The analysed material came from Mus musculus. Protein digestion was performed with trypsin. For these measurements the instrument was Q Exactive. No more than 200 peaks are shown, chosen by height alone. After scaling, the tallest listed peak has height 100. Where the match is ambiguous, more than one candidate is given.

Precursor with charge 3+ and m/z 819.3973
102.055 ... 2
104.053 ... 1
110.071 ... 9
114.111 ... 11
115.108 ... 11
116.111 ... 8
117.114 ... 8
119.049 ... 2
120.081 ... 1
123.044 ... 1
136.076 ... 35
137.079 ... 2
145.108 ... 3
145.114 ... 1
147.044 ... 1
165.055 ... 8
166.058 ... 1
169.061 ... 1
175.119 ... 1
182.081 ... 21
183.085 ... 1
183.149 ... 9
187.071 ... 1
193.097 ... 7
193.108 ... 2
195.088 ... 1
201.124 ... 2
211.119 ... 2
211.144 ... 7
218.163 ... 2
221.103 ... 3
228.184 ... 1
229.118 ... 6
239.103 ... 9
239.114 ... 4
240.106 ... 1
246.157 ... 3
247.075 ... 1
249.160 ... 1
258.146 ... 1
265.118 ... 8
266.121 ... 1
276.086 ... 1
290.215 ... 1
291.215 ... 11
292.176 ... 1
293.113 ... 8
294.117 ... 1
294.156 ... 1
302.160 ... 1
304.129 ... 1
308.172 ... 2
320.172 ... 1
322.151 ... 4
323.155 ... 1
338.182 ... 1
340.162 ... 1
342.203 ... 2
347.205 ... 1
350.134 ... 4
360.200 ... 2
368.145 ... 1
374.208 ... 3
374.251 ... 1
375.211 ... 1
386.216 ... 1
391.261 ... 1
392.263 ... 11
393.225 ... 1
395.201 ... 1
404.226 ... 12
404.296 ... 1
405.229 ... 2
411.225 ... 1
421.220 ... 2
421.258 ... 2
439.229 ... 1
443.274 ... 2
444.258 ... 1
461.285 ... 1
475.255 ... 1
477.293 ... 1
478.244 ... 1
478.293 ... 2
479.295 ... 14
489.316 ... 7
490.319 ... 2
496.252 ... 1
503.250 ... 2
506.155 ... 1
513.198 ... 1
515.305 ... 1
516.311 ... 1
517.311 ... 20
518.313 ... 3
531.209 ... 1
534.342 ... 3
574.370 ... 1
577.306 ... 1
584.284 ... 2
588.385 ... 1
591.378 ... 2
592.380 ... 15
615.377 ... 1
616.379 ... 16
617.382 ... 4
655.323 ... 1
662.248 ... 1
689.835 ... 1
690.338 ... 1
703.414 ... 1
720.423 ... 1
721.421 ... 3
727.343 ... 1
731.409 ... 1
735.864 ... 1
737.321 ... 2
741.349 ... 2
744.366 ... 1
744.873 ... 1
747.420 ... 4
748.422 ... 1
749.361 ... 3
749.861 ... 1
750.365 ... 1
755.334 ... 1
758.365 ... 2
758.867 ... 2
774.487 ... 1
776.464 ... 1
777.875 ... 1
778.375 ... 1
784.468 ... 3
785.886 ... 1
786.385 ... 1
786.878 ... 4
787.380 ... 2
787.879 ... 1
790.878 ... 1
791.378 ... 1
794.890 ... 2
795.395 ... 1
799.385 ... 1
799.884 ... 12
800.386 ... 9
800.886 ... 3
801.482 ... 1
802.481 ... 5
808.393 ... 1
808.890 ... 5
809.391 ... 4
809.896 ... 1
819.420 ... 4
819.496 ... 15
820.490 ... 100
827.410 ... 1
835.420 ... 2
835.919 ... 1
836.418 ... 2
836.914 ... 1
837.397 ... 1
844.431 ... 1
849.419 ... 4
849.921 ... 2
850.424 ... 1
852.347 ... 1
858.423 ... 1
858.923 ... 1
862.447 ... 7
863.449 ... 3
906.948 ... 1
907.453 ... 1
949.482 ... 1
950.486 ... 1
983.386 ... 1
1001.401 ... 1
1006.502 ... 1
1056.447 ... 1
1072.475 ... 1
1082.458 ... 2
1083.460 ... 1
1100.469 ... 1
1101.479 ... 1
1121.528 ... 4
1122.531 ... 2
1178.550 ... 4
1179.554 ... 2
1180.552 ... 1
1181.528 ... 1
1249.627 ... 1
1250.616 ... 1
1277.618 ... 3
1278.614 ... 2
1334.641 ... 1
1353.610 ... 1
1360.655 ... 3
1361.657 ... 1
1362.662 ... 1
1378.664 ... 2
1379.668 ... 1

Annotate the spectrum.
y1 +Y at 182.08, y2 +G at 239.10, y3 +E at 368.15, y4 +Y at 531.21, y6 +PI at 741.35, b1 +[iTRAQ4plex]-T at 246.16, b2 +T at 347.21, b3 +G at 404.23, b4 +I at 517.31, b5 +V at 616.38, b6 +M at 747.42, b7 +D at 862.45, b8 +S at 949.48, b9 +G at 1006.50, b10 +D at 1121.53, b11 +G at 1178.55, b12 +V at 1277.62, b13 +T at 1378.66, b14++ +H at 758.37, b15++ +T at 808.89, b16++ +V at 858.42, b17++ +P at 906.95, y3-H2O at 350.13, y4-H2O at 513.20, b3-H2O at 386.22, b7-H2O at 844.43, b13-H2O at 1360.66, b14-H2O++ at 749.36, b15-H2O++ at 799.88, b16-H2O++ at 849.42, a1 at 218.16, a4 at 489.32, a5 at 588.39, a12 at 1249.63, EG-H2O internal at 169.06, PI-CO internal at 183.15, EG internal at 187.07, VT internal at 201.12, TH-CO internal at 211.12, PI internal at 211.14, TH-H2O internal at 221.10, TH internal at 239.11, MD internal at 247.08, GVT internal at 258.15, YE-CO internal at 265.12, YE internal at 293.11, VTH-H2O internal at 320.17, THT-H2O internal at 322.15, VTH internal at 338.18, THT internal at 340.16, PIY internal at 374.21, GVTH internal at 395.20, VTHT internal at 439.23, PIYE internal at 503.25, immonium E at 102.06, immonium M at 104.05, immonium H at 110.07, immonium Y at 136.08, tag ion at 145.11, reporter ion at 114.11, reporter ion at 115.11, reporter ion at 116.11, reporter ion at 117.11, immonium Y isotope at 137.08, y1 isotope at 183.09, y2 isotope at 240.11, YE-CO internal isotope at 266.12, YE internal isotope at 294.12, THT-H2O internal isotope at 323.16, PIY internal isotope at 375.21, b3 isotope at 405.23, a4 isotope at 490.32, b4 isotope at 518.31, b5 isotope at 617.38, b6 isotope at 748.42, b14-H2O++ isotope at 749.86, b14-H2O++ 2nd isotope at 750.37, b14++ isotope at 758.87, b15-H2O++ isotope at 800.39, b15-H2O++ 2nd isotope at 800.89, b15++ isotope at 809.39, b15++ 2nd isotope at 809.90, b16-H2O++ isotope at 849.92, b16-H2O++ 2nd isotope at 850.42, b16++ isotope at 858.92, b7 isotope at 863.45, b17++ isotope at 907.45, b8 isotope at 950.49, b10 isotope at 1122.53, b11 isotope at 1179.55, b11 2nd isotope at 1180.55, b12 isotope at 1278.61, b13-H2O isotope at 1361.66, b13-H2O 2nd isotope at 1362.66, b13 isotope at 1379.67

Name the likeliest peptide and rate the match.
1. [iTRAQ4plex]-TTGIVMDSGDGVTHTVPIYEGY - 0.99

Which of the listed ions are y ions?
y1, y2, y3, y4 and y6.